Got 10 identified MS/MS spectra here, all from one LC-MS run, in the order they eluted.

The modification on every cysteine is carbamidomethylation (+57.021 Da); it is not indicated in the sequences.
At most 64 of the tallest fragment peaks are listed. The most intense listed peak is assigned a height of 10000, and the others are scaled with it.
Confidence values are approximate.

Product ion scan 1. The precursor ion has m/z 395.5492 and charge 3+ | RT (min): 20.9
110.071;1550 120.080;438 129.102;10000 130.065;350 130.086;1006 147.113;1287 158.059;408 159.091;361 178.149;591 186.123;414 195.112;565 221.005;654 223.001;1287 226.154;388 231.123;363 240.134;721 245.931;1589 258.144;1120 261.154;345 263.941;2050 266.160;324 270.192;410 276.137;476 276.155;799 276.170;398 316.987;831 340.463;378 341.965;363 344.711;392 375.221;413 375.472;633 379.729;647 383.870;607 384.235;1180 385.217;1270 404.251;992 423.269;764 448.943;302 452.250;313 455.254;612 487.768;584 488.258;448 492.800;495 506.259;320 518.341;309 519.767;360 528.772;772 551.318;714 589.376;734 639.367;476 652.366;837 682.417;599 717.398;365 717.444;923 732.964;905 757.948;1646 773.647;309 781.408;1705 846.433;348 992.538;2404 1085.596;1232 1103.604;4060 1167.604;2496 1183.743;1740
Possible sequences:
1. KM(+15.99)KETFKEK | 0.99
Calculated monoisotopic mass: 1183.6271 Da; Matched intensity: 37%; Protein: Peroxisomal trans-2-enoyl-CoA reductase (PECR, Q9BY49); Residues: 292-300; Order not fixed by the main ion series: none
Assignments: y1 at 147.113; y2 at 276.155; y3 at 404.251; y4 at 551.318; y5 at 652.366; y6 at 781.408; y8++ at 528.772; b2 at 276.137; b8++ at 519.767; y1-H2O at 129.102; y1-NH3 at 130.086; y2-H2O at 258.144; y8-CH4SO at 992.538; immonium F at 120.080

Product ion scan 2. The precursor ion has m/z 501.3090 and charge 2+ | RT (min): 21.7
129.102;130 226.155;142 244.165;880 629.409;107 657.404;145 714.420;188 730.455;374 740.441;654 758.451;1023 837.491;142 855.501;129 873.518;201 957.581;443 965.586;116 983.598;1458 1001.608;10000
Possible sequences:
1. RSAKTLTPK | 0.90
Calculated monoisotopic mass: 1000.6029 Da; Matched intensity: 85%; Protein: Dihydroxyacetone phosphate acyltransferase (GNPAT, O15228); Residues: 248-256; Order not fixed by the main ion series: R1-L6
Assignments: y2 at 244.165; b6 at 657.404; b7 at 758.451; b8 at 855.501; y1-H2O at 129.102; y2-H2O at 226.155; b7-H2O at 740.441; b8-H2O at 837.491; a6 at 629.409; a7 at 730.455; precursor at 1001.608

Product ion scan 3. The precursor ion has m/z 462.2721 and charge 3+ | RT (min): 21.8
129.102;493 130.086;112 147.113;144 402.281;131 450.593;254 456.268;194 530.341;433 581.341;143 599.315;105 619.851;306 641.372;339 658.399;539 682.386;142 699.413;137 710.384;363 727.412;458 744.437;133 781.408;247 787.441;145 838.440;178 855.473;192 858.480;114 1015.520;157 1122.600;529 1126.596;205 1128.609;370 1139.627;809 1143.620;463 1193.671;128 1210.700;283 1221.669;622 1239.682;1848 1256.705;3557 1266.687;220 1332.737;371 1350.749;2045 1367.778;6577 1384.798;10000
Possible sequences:
1. KLREAEQQRVK | 0.98
Calculated monoisotopic mass: 1383.7946 Da; Matched intensity: 67%; Protein: mRNA export factor GLE1 (GLE1, Q53GS7); Residues: 219-229; Order not fixed by the main ion series: R3-E4
Assignments: y1 at 147.113; y3 at 402.281; y4 at 530.341; y5 at 658.399; y6 at 787.441; y7 at 858.480; y9 at 1143.620; y10 at 1256.705; b6 at 727.412; b7 at 855.473; b9 at 1139.627; b10++ at 619.851; y1-H2O at 129.102; y1-NH3 at 130.086; y5-NH3 at 641.372; y9-NH3 at 1126.596; y10-NH3 at 1239.682; b5-NH3 at 581.341; b6-NH3 at 710.384; b7-NH3 at 838.440; b9-NH3 at 1122.600; b10-NH3 at 1221.669; a6 at 699.413; precursor-H2O+++ at 456.268; precursor at 1384.798

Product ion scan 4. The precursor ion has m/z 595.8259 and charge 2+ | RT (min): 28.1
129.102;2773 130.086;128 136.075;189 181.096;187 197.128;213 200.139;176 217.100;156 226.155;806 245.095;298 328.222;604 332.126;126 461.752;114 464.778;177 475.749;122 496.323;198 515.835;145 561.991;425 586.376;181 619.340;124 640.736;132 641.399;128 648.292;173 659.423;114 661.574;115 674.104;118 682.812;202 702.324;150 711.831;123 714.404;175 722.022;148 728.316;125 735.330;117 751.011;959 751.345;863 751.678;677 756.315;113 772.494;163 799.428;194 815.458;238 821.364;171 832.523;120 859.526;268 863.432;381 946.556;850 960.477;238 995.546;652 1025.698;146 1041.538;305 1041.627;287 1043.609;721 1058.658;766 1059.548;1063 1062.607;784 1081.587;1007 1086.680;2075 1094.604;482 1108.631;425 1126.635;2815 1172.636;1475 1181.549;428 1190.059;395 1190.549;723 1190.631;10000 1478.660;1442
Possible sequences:
1. M(+15.99)PSSSKTKPVL | 0.90
Calculated monoisotopic mass: 1189.6377 Da; Matched intensity: 16%; Protein: Mediator of RNA polymerase II transcription subunit 12 (MED12, Q93074); Residues: 1407-1417; Order not fixed by the main ion series: S5-T7
Assignments: y3 at 328.222; y7 at 772.494; y8 at 859.526; y9 at 946.556; y10 at 1043.609; b2 at 245.095; b3 at 332.126; b7 at 735.330; b8 at 863.432; b9 at 960.477; b10 at 1059.548; y9-H2O++ at 464.778; b2-CH4SO at 181.096; b8-CH4SO at 799.428; b10-CH4SO at 995.546; b10-H2O at 1041.538; a2 at 217.100

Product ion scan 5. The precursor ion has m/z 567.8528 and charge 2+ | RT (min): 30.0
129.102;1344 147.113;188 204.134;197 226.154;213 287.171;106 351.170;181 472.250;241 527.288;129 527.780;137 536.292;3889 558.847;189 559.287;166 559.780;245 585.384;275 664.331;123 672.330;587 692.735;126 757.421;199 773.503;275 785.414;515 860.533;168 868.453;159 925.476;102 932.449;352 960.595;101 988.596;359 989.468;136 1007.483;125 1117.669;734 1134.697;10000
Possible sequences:
1. RLKVLYSQK | 0.90
Calculated monoisotopic mass: 1133.6921 Da; Matched intensity: 59%; Protein: Cell division cycle protein 20 homolog (CDC20, Q12834); Residues: 147-155; Order not fixed by the main ion series: R1-Y6
Assignments: y1 at 147.113; b6 at 773.503; b7 at 860.533; b8 at 988.596; y1-H2O at 129.102; y8-H2O at 960.595; precursor-H2O++ at 558.847; precursor at 1134.697

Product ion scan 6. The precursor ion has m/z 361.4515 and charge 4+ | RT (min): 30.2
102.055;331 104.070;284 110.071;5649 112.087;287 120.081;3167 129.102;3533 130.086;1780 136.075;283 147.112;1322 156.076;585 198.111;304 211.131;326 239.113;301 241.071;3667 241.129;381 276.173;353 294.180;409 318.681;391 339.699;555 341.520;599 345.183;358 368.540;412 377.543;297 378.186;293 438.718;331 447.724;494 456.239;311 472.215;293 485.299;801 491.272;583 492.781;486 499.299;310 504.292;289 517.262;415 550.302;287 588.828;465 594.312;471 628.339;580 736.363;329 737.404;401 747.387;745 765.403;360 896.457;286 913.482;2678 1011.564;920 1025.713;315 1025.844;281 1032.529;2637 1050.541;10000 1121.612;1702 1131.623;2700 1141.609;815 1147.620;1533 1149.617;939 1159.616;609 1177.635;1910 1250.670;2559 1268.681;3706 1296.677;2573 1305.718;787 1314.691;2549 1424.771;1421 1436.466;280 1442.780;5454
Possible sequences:
1. HTRLAGEERVFK | 0.99
Calculated monoisotopic mass: 1441.7790 Da; Matched intensity: 62%; Protein: Bcl-2-associated transcription factor 1 (BCLAF1, Q9NYF8); Residues: 665-676; Order not fixed by the main ion series: L4-G6
Assignments: y1 at 147.112; y2 at 294.180; y5++ at 339.699; y11 at 1305.718; b2 at 239.113; b3++ at 198.111; b6++ at 318.681; b7 at 765.403; b8++ at 447.724; b9 at 1050.541; b10 at 1149.617; b11 at 1296.677; y1-H2O at 129.102; y1-NH3 at 130.086; b3-NH3 at 378.186; b4-NH3 at 491.272; b7-H2O at 747.387; b8-H2O++ at 438.718; b9-H2O at 1032.529; b9-NH3++ at 517.262; a7 at 737.404; a10 at 1121.612; a11 at 1268.681; precursor at 1442.780; internal GEER at 472.215; immonium E at 102.055; immonium H at 110.071; immonium R-NH3 at 112.087; immonium F at 120.081

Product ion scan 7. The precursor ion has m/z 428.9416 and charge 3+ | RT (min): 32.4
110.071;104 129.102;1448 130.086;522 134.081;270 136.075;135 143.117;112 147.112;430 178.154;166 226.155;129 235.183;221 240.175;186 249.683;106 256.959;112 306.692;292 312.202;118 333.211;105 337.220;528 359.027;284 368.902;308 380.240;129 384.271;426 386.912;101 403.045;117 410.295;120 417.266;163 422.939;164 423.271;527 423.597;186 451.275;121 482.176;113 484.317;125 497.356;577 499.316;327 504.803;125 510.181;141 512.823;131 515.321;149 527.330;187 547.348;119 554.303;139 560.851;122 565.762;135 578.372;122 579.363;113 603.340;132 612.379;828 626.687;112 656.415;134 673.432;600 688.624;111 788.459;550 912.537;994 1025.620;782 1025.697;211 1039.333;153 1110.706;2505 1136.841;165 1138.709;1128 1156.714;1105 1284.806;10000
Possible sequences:
1. RVKLDGSRLIK | 0.99
Calculated monoisotopic mass: 1283.8038 Da; Matched intensity: 78%; Protein: Small ribosomal subunit protein eS7 (RPS7, P62081); Residues: 145-155; Order not fixed by the main ion series: R1-V2, G6-R8
Assignments: y1 at 147.112; y6 at 673.432; y6++ at 337.220; y7 at 788.459; y8++ at 451.275; y9++ at 515.321; b3 at 384.271; b4 at 497.356; b5 at 612.379; b5++ at 306.692; b8 at 912.537; b9 at 1025.620; b10 at 1138.709; y1-H2O at 129.102; y1-NH3 at 130.086; y6-NH3 at 656.415; y10-H2O at 1110.706; b4-H2O++ at 240.175; b9-NH3++ at 504.803; b10-H2O++ at 560.851; precursor-H2O+++ at 422.939; precursor-NH3+++ at 423.271; precursor at 1284.806

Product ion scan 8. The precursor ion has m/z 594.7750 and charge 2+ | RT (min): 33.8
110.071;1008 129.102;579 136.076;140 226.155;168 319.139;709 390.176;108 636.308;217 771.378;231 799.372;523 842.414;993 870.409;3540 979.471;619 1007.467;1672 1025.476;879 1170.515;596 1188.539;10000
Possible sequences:
1. RTYASGYAHY | 0.90
Calculated monoisotopic mass: 1187.5360 Da; Matched intensity: 90%; Protein: Zinc finger protein 330 (ZNF330, Q9Y3S2); Residues: 306-315; Order not fixed by the main ion series: R1-G6
Assignments: y2 at 319.139; y3 at 390.176; b6 at 636.308; b7 at 799.372; b8 at 870.409; b9 at 1007.467; a7 at 771.378; a8 at 842.414; a9 at 979.471; precursor at 1188.539; immonium H at 110.071; immonium Y at 136.076

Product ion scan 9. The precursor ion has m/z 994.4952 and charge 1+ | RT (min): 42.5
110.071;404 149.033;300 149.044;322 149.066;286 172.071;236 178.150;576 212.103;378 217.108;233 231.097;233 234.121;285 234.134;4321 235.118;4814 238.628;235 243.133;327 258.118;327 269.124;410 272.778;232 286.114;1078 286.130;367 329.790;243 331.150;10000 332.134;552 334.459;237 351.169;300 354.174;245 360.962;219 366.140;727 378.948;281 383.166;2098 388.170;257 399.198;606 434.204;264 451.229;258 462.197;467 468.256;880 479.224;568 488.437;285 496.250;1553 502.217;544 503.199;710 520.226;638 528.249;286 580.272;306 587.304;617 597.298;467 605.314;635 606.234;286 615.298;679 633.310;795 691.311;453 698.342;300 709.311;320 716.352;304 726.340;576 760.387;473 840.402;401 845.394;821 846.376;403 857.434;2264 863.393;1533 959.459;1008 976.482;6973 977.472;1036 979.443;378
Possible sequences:
1. HPNGNITEL | 0.99
Calculated monoisotopic mass: 993.4880 Da; Matched intensity: 52%; Protein: Staphylococcal nuclease domain-containing protein 1 (SND1, Q7KZF4); Residues: 279-287; Order not fixed by the main ion series: N3-N5, T7-E8
Assignments: y7 at 760.387; y8 at 857.434; b2 at 235.118; b5 at 520.226; b6 at 633.310; b8 at 863.393; y2-H2O at 243.133; y8-NH3 at 840.402; b4-H2O at 388.170; b5-H2O at 502.217; b5-NH3 at 503.199; b6-H2O at 615.298; b7-H2O at 716.352; b8-H2O at 845.394; b8-NH3 at 846.376; a6 at 605.314; precursor-H2O at 976.482; precursor-NH3 at 977.472; internal PNG at 269.124; internal NGN at 286.114; internal PNGN at 383.166; internal NGNI at 399.198; internal PNGNI at 496.250; internal PNGNIT at 597.298; immonium H at 110.071

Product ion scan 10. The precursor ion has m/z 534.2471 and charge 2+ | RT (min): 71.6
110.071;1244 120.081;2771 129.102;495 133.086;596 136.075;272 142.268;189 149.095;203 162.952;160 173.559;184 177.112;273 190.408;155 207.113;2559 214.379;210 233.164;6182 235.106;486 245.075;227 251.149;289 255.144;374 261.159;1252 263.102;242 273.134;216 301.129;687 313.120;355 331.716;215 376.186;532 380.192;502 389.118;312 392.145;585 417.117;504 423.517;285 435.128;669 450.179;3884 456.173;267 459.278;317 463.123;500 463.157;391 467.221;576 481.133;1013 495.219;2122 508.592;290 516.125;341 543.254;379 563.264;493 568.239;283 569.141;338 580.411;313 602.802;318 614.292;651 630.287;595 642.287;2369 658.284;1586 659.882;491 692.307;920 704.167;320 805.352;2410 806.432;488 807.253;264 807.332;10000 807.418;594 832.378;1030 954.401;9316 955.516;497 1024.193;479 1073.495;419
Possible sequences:
1. IFDEIHYM | 0.99
Calculated monoisotopic mass: 1066.4794 Da; Matched intensity: 64%; Protein: Exosome RNA helicase MTR4 (MTREX, P42285); Residues: 250-257; Order not fixed by the main ion series: Y7-M8
Assignments: y2 at 313.120; y3 at 450.179; y4 at 563.264; y5 at 692.307; y6 at 807.332; y7 at 954.401; b2 at 261.159; b3 at 376.186; a2 at 233.164; internal FD-CO at 235.106; internal DE at 245.075; internal IH at 251.149; internal FD at 263.102; internal HY-CO at 273.134; internal HY at 301.129; internal EIH at 380.192; internal FDE at 392.145; internal DEIH at 495.219; internal EIHY at 543.254; immonium H at 110.071; immonium F at 120.081; immonium Y at 136.075

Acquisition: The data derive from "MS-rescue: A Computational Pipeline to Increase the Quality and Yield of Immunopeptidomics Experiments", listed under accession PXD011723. Sample species: Homo sapiens. Immunopeptidomics of the Jurkat T-cell leukemia line, in which HLA class I peptides were isolated after cell lysis with different detergents at concentrations above or below their critical micelle concentration. The data serve to test a computational pipeline that refines peptide-spectrum assignment using the HLA allele binding specificities of the cell line. No enzymatic digestion preceded the measurement of these peptides. Spectra were acquired on Orbitrap Fusion Lumos.